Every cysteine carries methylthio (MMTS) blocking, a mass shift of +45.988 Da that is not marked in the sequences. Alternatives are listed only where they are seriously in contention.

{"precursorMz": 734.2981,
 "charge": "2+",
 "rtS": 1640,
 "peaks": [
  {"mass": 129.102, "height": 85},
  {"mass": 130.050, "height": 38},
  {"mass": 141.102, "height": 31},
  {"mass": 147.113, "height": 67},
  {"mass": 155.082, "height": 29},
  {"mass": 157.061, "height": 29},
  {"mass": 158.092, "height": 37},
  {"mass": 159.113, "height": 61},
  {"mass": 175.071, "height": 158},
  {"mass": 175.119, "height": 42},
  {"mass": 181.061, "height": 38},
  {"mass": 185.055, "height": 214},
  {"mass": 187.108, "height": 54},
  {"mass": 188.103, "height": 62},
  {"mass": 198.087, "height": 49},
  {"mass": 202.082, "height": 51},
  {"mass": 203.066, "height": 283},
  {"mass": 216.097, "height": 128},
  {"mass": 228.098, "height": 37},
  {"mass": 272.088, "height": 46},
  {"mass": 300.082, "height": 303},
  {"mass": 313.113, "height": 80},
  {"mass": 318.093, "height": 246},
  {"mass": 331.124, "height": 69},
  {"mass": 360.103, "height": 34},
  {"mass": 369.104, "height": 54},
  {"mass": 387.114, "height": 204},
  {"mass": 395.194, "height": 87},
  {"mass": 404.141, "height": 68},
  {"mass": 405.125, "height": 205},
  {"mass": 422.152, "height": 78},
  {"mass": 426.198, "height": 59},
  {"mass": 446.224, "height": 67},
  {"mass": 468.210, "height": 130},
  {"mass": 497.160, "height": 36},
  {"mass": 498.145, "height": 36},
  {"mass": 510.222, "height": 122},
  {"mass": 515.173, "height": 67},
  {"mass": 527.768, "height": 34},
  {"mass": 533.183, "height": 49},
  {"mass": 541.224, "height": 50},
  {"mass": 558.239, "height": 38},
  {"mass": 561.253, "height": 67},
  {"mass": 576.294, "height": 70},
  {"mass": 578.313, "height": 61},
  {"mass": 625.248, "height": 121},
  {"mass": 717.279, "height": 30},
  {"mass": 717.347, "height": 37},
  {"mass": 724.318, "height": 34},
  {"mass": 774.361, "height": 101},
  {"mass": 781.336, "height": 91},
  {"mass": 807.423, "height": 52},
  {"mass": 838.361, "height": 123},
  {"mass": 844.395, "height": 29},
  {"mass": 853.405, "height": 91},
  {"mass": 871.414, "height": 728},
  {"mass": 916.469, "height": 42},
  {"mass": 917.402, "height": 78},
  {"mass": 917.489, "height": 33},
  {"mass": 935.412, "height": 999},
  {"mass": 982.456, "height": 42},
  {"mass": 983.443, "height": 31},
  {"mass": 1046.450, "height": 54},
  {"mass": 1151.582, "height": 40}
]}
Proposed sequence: DSDSQPGGVDDM(+15.99)TK - near certain
Mass error: -1.0 ppm | Bonds covered: 11 of 13 | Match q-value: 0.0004 | Source protein: Uncharacterized protein (AXG93_4225s1010, A0A176WRP2) | Position in protein: 147-160 | Taxon: Marchantia polymorpha | Precursor neutral mass: 1466.582 Da
Annotation: 935.412 [y9], 871.414 [y9-CH4SO], 300.082 [b3-H2O], 203.066 [b2], 318.093 [b3], 185.055 [b2-H2O], 405.125 [b4], 387.114 [b4-H2O], 175.071 [a2], 468.210 [y9 2+], 216.097 [internal SQ], 838.361 [y8], 510.222 [y4], 625.248 [y5], 774.361 [y8-CH4SO], 781.336 [y7], 395.194 [y3], 129.102 [y1-H2O], 313.113 [internal DSQ-H2O], 917.402 [y9-H2O], 331.124 [internal DSQ], 446.224 [y4-CH4SO], 561.253 [y5-CH4SO], 515.173 [b5-H2O], 147.113 [y1], 188.103 [internal SQ-CO], 426.198 [internal PGGVD], 1046.450 [y10-NH3], 541.224 [internal PGGVDD], 533.183 [b5], 198.087 [internal SQ-H2O], 724.318 [y6], 155.082 [internal PG]

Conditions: Organism: Marchantia polymorpha. Protease: trypsin. Data were collected with HCD fragmentation on Orbitrap Exploris 480.